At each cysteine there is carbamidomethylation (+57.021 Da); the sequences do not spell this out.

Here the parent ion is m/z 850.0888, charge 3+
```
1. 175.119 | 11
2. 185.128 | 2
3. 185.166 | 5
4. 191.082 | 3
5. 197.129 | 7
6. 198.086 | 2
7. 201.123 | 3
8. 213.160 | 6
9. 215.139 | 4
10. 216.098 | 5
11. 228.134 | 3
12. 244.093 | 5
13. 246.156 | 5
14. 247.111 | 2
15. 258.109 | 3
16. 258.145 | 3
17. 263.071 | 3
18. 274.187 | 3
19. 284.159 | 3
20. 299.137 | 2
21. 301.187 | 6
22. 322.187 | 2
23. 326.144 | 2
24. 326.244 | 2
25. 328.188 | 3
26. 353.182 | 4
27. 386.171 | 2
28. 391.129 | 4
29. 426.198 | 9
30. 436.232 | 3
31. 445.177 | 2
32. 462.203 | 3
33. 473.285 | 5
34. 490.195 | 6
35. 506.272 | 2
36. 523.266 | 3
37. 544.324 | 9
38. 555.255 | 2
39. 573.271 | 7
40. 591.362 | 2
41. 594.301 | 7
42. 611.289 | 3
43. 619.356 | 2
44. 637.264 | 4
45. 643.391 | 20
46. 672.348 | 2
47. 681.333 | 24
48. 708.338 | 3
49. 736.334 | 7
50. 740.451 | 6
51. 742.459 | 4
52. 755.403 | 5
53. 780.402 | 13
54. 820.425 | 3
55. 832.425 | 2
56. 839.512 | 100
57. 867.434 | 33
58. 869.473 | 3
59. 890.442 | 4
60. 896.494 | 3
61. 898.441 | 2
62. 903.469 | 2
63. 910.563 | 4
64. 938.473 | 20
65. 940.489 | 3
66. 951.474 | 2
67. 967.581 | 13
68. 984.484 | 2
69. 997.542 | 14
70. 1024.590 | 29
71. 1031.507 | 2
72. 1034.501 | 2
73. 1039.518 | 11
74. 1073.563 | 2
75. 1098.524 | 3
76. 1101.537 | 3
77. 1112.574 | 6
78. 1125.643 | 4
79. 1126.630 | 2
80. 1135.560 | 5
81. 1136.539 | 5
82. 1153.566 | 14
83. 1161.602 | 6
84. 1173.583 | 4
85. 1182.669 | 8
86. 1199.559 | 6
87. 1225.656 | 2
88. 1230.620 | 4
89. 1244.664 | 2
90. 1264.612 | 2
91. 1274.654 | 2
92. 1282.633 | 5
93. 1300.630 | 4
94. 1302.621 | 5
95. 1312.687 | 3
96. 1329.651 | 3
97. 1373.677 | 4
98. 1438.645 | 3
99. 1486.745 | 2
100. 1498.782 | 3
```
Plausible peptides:
* LGTPHIGPPGAYSFNTASVSASGGFR (confidence 0.98)
Calculated mass: 2547.2506 Da
Explained intensity: 31%
Source protein: UvrABC system protein A (uvrA2, A0ABY3Z1G7)
Peak labels:
* 175.119 = y1
* 322.187 = y2
* 436.232 = y4
* 523.266 = y5
* 594.301 = y6
* 681.333 = y7
* 780.402 = y8
* 867.434 = y9
* 938.473 = y10
* 1039.518 = y11
* 1153.566 = y12
* 1300.630 = y13
* 506.272 = b5
* 619.356 = b6
* 1161.602 = b12
* 1135.560 = y12-18
* 1136.539 = y12-17
* 1282.633 = y13-18
* 1230.620 = b13-18
* 832.425 = b17-18(2+)
* 591.362 = a6
* 198.086 = int(ASG-18)
* 216.098 = int(ASG)
* 258.145 = int(ASV)
* 573.271 = int(PPGAYS)
Another precursor seems to contribute: GADM(+15.99)VFVTAGEGGGTGTGGAPVVANIAR (3+), giving b3 244.093, y2 246.156, b4 391.129, y4 473.285, b5 490.195, y5 544.324, b6 637.264, y6 643.391, b7 736.334, y7 742.459, y8 839.512, y11 1024.590, y12 1125.643, y13 1182.669

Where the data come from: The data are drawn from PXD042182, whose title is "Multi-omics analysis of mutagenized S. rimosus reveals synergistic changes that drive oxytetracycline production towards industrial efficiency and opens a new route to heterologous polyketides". Organism: Streptomyces rimosus subsp. rimosus. Recorded for this sample: material: cells. Protein digestion was performed with trypsin. Instrument = Q Exactive HF. Fragment peaks have been charge-reduced to 1+ wherever their charge could be determined.